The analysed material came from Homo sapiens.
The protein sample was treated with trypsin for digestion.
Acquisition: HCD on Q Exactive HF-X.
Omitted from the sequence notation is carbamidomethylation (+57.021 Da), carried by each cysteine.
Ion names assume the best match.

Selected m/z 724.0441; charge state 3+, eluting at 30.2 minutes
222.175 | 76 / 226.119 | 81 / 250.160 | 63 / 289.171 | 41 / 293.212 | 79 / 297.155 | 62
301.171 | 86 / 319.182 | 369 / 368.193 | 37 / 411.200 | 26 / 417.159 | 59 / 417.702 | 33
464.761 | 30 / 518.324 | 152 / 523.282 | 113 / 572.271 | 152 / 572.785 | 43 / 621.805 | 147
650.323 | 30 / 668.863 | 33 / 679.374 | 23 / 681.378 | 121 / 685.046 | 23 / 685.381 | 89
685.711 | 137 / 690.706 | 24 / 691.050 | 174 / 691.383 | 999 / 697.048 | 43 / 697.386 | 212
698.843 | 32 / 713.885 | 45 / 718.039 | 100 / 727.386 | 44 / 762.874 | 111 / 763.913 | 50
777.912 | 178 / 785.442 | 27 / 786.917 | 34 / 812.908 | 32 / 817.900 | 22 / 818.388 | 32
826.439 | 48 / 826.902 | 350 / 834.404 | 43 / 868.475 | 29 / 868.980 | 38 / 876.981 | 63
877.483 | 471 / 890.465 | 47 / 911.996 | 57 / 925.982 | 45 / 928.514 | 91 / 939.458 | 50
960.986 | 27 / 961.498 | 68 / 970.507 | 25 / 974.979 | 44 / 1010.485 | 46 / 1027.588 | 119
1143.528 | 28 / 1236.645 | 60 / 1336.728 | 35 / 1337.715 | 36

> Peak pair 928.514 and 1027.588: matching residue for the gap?
For a gap of 99.074, the match is valine (V), with residue mass 99.068.

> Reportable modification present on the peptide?
Reportable modification: yes; a heavy SILAC label on R1, phosphorylation on S3, a heavy SILAC label on R7 and a SILAC label on K20.

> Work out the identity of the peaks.
* 222.175 = y2
* 293.212 = y3
* 518.324 = y5
* 928.514 = y9
* 464.761 = y9++
* 1027.588 = y10
* 1336.728 = y13
* 668.863 = y13++
* 785.442 = y15++
* 877.483 = y17++
* 960.986 = y18++
* 250.160 = b2
* 417.159 = b3
* 834.404 = b7
* 417.702 = b7++
* 1143.528 = b10
* 572.271 = b10++
* 621.805 = b11++
* 698.843 = b13++
* 762.874 = b14++
* 826.902 = b15++
* 939.458 = b17++
* 974.979 = b18++
* 1010.485 = b19++
* 868.475 = y17-H2O++
* 911.996 = y18-H3PO4++
* 319.182 = b3-H3PO4
* 523.282 = b10-H3PO4++
* 713.885 = b14-H3PO4++
* 777.912 = b15-H3PO4++
* 817.900 = b15-H2O++
* 818.388 = b15-NH3++
* 826.439 = b16-H3PO4++
* 890.465 = b17-H3PO4++
* 925.982 = b18-H3PO4++
* 961.498 = b19-H3PO4++
* 691.383 = parent-H3PO4+++
* 718.039 = parent-H2O+++
* 226.119 = int(QP)
* 297.155 = int(PQA)
* 368.193 = int(PQAA)
* 411.200 = int(PGQQ)
* 868.980 = y17-H2O++ isotope

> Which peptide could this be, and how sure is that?
R[Label:13C(6)]SS[Phospho]PSAR[Label:13C(6)]PPDVPGQQPQAAK[Label:2H(4)] (confidence 0.98)

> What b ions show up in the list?
b2, b3, b7, b10, b11, b13, b14, b15, b17, b18 and b19.

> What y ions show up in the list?
y2, y3, y5, y9, y10, y13, y15, y17 and y18.